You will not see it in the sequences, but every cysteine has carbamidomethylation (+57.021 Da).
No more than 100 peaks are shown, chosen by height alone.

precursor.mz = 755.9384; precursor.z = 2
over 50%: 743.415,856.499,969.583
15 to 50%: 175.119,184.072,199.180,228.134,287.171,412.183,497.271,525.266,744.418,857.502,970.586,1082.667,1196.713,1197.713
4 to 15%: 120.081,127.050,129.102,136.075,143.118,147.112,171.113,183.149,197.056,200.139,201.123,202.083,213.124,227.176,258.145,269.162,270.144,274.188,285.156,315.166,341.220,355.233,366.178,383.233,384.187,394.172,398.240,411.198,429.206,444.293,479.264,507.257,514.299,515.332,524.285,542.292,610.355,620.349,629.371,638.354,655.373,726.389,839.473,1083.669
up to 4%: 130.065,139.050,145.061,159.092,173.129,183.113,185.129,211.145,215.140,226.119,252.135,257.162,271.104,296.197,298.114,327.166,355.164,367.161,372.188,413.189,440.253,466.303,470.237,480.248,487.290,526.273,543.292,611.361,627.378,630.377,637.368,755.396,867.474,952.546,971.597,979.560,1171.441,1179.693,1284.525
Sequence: GSGLNLLINNAGIVR
Conf.: 0.99
Mods: none
Calculated mass: 1509.8627 Da
Intensity explained: 78%
Bonds covered: 12 of 14
Precursor neutral mass: 1509.862 Da
Assignments:
127.050,b2-H2O
143.118,internal-GL-CO
145.061,b2
171.113,internal-GL
175.119,y1
184.072,b3-H2O
199.180,internal-LL-CO
200.139,internal-LN-CO
202.083,b3
227.176,internal-LL
228.134,internal-LN
257.162,y2-NH3
258.145,internal-SGL
274.188,y2
285.156,internal-GLN
287.171,a4
315.166,b4
341.220,internal-LNL
372.188,internal-SGLN
398.240,internal-GLNL
411.198,b5-H2O
412.183,b5-NH3
413.189,b5-NH3 13C
429.206,b5
444.293,y4
514.299,a6
515.332,y5
524.285,b6-H2O
525.266,b6-NH3
526.273,b6-NH3 13C
542.292,b6
543.292,b6 13C
627.378,a7
629.371,y6
630.377,y6 13C
637.368,b7-H2O
638.354,b7-NH3
655.373,b7
726.389,y7-NH3
743.415,y7
744.418,y7 13C
839.473,y8-NH3
856.499,y8
857.502,y8 13C
952.546,y9-NH3
969.583,y9
970.586,y9 13C
971.597,y9 13C2
1082.667,y10
1083.669,y10 13C
1179.693,y11-NH3
1196.713,y11
1197.713,y11 13C

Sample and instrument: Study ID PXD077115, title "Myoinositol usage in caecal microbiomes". The biological source of the sample is Gallus gallus. Conditions of this sample: material: enrichment culture cell pellet from caecal digesta; treatment: 13C-labelled myo-inositol, 1 mM; dose: 1 mM; time: 8 hour incubation; medium: anaerobic minimal medium, 39 °C. The digest was prepared with trypsin. Fragmentation by HCD; spectra measured on Q Exactive HF.